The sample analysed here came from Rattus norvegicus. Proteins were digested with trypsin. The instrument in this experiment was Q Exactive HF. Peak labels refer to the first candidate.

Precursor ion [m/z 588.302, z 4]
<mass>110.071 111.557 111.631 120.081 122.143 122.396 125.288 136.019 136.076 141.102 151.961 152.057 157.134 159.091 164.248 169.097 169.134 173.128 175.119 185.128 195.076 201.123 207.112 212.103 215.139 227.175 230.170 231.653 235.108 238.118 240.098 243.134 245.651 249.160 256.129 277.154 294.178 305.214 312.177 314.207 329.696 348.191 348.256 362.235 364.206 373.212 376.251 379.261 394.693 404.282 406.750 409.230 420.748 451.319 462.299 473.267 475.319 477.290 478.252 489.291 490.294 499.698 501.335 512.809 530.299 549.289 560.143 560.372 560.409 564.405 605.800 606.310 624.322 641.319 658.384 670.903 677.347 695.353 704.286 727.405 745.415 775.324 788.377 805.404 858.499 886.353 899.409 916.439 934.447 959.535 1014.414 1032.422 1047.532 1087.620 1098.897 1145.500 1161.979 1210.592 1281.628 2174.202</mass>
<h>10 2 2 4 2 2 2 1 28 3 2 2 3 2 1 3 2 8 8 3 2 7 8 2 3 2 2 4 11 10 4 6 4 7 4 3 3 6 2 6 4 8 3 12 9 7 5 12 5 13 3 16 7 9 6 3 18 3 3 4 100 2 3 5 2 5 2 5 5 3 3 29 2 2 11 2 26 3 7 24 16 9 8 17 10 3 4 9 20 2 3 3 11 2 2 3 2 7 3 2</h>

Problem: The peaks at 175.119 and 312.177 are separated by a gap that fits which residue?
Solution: The gap equals 137.058 and corresponds to histidine (H), which has a residue mass of 137.059.

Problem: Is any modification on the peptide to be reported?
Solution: Yes, this peptide has a TMTpro tag on the N-terminus and phosphorylation on S16.

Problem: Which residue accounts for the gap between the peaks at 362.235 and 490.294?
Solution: The separation is 128.059, consistent with glutamine (Q) at residue mass 128.059.

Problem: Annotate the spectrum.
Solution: 490.294 = b2; 606.310 = y6-H3PO4; 136.076 = immonium Y; 677.347 = y7-H3PO4; 727.405 = b5-H2O; 934.447 = y9-H3PO4; 805.404 = y8-H3PO4; 745.415 = b5; 409.230 = y3; 362.235 = b1; 1047.532 = y10-H3PO4; 658.384 = b4; 235.108 = int AY; 238.118 = int PAS-H2O; 110.071 = immonium H; 858.499 = b6; 775.324 = y7; 348.191 = int LAY; 175.119 = y1; 207.112 = int AY-CO; 173.128 = int SL-CO; 1210.592 = y11-H3PO4; 249.160 = int YL-CO; 704.286 = y6; 201.123 = int SL; 305.214 = tag ion; 314.207 = int SLL; 462.299 = a2; 243.134 = int LE; 549.289 = y5-H3PO4; 256.129 = int PAS; 141.102 = int PA-CO; 185.128 = int LA; 886.353 = y8-NH3; 478.252 = y4-H3PO4; 473.267 = b2-NH3; 169.097 = int PA; 1281.628 = y12-H3PO4; 1145.500 = y10; 215.139 = int LE-CO; 277.154 = int YL; 157.134 = int LA-CO; 1032.422 = y9; 1014.414 = y9-H2O; 605.800 = y11-H3PO4(2+); 312.177 = y2; 227.175 = int LL; 641.319 = y12-H3PO4(2+)

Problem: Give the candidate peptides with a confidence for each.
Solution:
* (tmtpro)-GQPASLLAYLEQAGAS(ph)PHR (near certain)

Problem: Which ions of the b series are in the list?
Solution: b1, b2, b4, b5 and b6.

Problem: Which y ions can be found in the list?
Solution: y1, y2, y3, y6, y7, y9 and y10.